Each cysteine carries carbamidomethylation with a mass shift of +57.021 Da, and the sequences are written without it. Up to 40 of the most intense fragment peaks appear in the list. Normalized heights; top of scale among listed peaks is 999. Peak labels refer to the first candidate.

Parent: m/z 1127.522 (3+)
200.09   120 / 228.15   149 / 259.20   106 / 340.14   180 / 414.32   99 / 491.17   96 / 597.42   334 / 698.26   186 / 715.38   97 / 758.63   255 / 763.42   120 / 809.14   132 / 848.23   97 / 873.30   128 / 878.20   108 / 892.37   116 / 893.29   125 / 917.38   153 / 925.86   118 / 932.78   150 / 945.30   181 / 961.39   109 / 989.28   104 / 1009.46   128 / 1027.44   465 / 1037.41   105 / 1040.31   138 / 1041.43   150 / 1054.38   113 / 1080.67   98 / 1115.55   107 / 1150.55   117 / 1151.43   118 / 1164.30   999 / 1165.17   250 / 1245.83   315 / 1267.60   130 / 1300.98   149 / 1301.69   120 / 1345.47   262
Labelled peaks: nothing assigned
Potential peptides: no reliable match
Precursor neutral mass: 3379.544 Da

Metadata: Proteolysis: trypsin. Acquisition details: instrument Orbitrap Fusion, fragmentation HCD. MS2 resolution: low (0.5 m/z tolerance).